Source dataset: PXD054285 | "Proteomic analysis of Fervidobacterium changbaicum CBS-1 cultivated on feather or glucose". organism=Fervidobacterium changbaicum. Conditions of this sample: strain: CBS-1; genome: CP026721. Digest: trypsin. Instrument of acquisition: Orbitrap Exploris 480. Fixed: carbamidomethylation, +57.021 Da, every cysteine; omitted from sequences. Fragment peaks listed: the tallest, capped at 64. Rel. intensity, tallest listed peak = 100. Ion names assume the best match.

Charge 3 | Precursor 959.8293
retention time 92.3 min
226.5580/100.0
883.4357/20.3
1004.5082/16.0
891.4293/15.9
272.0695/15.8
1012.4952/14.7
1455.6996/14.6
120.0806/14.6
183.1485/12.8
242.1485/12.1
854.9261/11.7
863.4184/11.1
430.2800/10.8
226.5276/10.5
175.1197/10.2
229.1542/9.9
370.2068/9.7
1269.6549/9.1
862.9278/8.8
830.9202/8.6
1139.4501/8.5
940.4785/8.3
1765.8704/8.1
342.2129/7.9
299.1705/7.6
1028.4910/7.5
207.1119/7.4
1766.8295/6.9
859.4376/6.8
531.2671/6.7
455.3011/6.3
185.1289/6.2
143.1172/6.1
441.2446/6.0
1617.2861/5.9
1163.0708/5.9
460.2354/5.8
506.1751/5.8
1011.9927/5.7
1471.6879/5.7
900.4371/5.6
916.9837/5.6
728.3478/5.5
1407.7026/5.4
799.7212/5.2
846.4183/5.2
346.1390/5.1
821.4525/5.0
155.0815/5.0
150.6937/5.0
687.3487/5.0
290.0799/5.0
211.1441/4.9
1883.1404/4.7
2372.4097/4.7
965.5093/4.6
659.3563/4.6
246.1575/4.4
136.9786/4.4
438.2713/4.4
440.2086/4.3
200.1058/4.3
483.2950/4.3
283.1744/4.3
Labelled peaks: y1 +R = 175.1197, y2 +A = 246.1575, y4 +AI = 430.2800, y10 = 1012.4952, y13 +GSI = 1269.6549, y15 +GE = 1455.6996, y15++ = 728.3478, y18++ +PGV = 854.9261, y19 +G = 1765.8704, y19++ = 883.4357, b2 +AI = 185.1289, b3 +G = 242.1485, b5 +AG = 370.2068, b6 +L = 483.2950, y3-NH3 = 342.2129, y18-NH3++ = 846.4183, a6 = 455.3011, int. IGAG = 299.1705
Assignment: AIGAGLAM(ox)GIGAIGPGVGEGSIGAHAMDAIAR
Confidence: 0.85
Modified residues: oxidation on M8
Matched intensity: 29%
Cleavages seen: 12 of 31
Species: Fervidobacterium changbaicum